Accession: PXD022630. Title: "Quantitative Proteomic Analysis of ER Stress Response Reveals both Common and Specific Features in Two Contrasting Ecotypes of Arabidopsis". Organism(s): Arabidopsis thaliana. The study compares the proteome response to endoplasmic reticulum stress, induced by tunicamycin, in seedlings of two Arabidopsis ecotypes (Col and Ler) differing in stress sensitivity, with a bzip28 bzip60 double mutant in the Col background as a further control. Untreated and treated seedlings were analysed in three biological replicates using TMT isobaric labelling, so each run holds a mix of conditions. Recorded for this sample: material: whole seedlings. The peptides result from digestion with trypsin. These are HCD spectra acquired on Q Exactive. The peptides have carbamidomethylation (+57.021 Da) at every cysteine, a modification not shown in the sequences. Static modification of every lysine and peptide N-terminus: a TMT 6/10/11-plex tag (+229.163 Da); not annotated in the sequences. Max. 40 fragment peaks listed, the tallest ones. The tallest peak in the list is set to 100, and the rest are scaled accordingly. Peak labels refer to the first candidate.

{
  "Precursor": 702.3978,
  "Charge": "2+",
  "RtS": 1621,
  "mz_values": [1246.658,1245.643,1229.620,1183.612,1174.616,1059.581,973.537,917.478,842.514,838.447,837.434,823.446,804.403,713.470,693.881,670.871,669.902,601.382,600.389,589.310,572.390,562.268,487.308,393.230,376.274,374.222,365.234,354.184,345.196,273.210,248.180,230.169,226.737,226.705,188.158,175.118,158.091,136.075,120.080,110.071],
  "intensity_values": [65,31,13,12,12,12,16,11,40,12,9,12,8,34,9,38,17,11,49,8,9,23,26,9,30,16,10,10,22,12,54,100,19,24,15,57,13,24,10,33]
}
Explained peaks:
- y1, 175.118
- y4, 562.268
- y6, 804.403
- y7, 917.478
- b2, 374.222
- b3, 487.308
- b4, 600.389
- b5, 713.470
- b6, 842.514
- b7, 973.537
- y1-NH3, 158.091
- a4, 572.390
- parent-NH3²⁺, 693.881
- whole tag, 230.169
- b4 M+1, 601.382
Best match: GSLLLEMQQR
Certainty: secure
Other candidates: -
PTMs: only the fixed ones; Chemical formula: C57[13C]4H107N16[15N]O18S; Theoretical neutral mass: 1402.7805 Da; Precursor mass error: +0.4 ppm; Matched intensity: 45%; Backbone bonds with an ion: 7 of 9; Neutral mass: 1402.781 Da; Order not shown by the fragments: G1-S2